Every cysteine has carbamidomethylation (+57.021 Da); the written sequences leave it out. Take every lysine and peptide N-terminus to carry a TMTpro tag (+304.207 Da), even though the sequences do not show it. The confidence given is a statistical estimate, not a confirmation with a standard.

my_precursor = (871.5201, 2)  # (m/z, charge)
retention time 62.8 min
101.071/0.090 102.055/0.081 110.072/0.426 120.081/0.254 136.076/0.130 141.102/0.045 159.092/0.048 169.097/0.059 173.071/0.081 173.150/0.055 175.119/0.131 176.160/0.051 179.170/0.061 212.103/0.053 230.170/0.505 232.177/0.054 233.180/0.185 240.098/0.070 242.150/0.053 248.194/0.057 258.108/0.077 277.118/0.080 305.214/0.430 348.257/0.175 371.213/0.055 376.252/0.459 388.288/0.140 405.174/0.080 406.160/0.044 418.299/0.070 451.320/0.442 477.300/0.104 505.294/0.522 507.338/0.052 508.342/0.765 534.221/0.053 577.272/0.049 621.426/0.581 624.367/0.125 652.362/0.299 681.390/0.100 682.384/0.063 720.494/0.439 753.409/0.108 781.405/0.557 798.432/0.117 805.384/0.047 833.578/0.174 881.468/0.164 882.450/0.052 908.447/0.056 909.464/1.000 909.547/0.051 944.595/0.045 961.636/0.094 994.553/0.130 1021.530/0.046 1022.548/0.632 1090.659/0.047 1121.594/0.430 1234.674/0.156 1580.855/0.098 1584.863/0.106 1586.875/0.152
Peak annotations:
m/z 451.320: y1 +K
m/z 508.342: y2 +G
m/z 621.426: y3 +L
m/z 720.494: y4 +V
m/z 833.578: y5 +I
m/z 961.636: y6 +Q
m/z 376.252: b1 +A
m/z 505.294: b2 +E
m/z 652.362: b3 +F
m/z 781.405: b4 +E
m/z 909.464: b5 +Q
m/z 1022.548: b6 +I
m/z 348.257: a1
m/z 477.300: a2
m/z 624.367: a3
m/z 753.409: a4
m/z 881.468: a5
m/z 994.553: a6
m/z 240.098: internal EQ-H2O
m/z 242.150: internal QI
m/z 258.108: internal EQ
m/z 277.118: internal EF
m/z 405.174: internal FEQ
m/z 406.160: internal EFE
m/z 534.221: internal EFEQ
m/z 101.071: immonium Q
m/z 102.055: immonium E
m/z 120.081: immonium F
m/z 305.214: whole tag
First choice: AEFEQIVLGK - 99%
Chemical formula: C68[13C]14H134N14[15N]4O22 | Monoisotopic mass: 1741.0271 Da | Error: -0.8 ppm | Intensity explained: 68% | Bond coverage: 9 of 9 | Neutral mass: 1741.026 Da

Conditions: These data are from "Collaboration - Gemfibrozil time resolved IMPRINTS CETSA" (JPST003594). The specimen is from Homo sapiens. Sample conditions: strain: PC3; fraction: 12. enzyme=trypsin. Instrument: Q Exactive, HCD.